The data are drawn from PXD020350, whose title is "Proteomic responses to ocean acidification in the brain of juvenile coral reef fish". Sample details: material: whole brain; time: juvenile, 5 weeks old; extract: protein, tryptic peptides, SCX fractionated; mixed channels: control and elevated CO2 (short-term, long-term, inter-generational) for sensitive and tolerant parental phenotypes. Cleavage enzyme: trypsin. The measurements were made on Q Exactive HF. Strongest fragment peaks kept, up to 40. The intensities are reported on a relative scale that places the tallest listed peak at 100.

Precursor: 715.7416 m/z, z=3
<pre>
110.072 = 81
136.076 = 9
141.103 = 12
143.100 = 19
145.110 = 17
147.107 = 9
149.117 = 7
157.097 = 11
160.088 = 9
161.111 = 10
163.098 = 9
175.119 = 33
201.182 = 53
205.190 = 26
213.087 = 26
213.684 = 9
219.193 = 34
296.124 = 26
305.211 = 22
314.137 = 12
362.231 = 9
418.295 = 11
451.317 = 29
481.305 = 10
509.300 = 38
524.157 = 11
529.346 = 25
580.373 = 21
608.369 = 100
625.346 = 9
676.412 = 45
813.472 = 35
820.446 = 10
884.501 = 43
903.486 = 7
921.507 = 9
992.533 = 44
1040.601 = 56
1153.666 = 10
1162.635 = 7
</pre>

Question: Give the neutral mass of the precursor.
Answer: It comes to 2144.203 Da, via (m/z − 1.00728) × 3.

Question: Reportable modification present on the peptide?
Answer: Yes; an iTRAQ 8-plex tag on the N-terminus.

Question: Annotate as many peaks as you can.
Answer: 175.119 -> y1+ +R, 529.346 -> y4+ +LLQ, 676.412 -> y5+ +F, 813.472 -> y6+ +H, 884.501 -> y7+ +A, 1040.601 -> y9+ +GV, 1153.666 -> y10+ +I, 362.231 -> b1+ +(itraq8)-G, 509.300 -> b2+ +F, 608.369 -> b3+ +V, 820.446 -> b5+ +PD, 921.507 -> b6+ +T, 992.533 -> b7+ +A, 1162.635 -> b9+ +IG, 903.486 -> b6-H2O+, 481.305 -> a2+, 580.373 -> a3+, 157.097 -> int. GV, 213.087 -> int. PD, 110.072 -> immonium H, 305.211 -> whole tag

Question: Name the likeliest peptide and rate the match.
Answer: (itraq8)-GFVPDTAIGVAHFLLQR
Posterior probability: 0.99

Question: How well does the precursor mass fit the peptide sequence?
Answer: Computed m/z 715.7422, giving -0.9 ppm error.

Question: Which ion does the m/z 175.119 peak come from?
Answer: Ion y1+ is the peak at m/z 175.119: the last residue (R), charge 1+.